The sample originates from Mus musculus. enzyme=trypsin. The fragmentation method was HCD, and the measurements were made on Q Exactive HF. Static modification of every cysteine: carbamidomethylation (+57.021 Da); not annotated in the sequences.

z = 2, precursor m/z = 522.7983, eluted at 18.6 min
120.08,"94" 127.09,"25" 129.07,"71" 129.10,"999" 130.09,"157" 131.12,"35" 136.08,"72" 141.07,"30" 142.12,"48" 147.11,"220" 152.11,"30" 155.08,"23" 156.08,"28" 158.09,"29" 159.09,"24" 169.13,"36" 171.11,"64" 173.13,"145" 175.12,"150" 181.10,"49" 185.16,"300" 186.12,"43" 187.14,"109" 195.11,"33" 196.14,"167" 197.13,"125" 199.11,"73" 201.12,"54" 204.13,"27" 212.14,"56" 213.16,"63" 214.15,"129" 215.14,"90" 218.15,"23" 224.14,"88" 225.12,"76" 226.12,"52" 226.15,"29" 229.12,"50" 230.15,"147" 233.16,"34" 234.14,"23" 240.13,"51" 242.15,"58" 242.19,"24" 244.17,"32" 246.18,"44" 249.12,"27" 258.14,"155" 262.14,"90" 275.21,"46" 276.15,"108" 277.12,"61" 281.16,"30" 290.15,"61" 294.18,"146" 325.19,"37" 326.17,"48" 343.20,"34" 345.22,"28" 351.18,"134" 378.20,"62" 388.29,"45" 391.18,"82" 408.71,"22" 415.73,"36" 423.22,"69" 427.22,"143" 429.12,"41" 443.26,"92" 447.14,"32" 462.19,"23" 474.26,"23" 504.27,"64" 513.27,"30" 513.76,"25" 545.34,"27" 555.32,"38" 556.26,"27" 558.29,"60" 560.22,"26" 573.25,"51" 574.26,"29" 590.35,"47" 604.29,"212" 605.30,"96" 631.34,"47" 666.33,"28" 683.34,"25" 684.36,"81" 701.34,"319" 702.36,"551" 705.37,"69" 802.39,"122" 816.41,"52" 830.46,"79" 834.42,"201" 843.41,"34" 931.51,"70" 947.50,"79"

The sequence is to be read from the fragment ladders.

Neutral precursor mass: 1043.582 Da, from m/z 522.7983 at charge 2+.

The y ions, taken from the C-terminus, build up from water plus a proton (19.018):
y1 147.11: +128.09 = K
y2 276.15: +129.04 = E
y3 391.18: +115.03 = D
y4 504.27: +113.09 = L/I
y5 605.30: +101.03 = T
y6 702.36: +97.06 = P
y7 830.46: +128.10 = K
y8 931.51: +101.05 = T
From the final y ion to the full peptide (MH+): 113.08 = L/I

The spectrum is assigned to ITKPTIDEK, calculated mass 1043.586 Da. The masses do not tell L from I, so that choice is not read from the ladders.

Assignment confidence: 0.99
Explained peaks: 147.11 y1 | 276.15 y2 | 391.18 y3 | 504.27 y4 | 605.30 y5 | 702.36 y6 | 830.46 y7 | 415.73 y7++ | 931.51 y8 | 215.14 b2 | 129.10 y1-H2O | 130.09 y1-NH3 | 258.14 y2-H2O | 684.36 y6-H2O | 197.13 b2-H2O | 187.14 a2 | 427.22 int. PTID | 556.26 int. PTIDE
Likely also present: QLTPPEGSSK (2+, m/z 522.27): 234.14 y2 | 242.15 b2 | 343.20 b3 | 378.20 y4 | 604.29 y6 | 701.34 y7 | 802.39 y8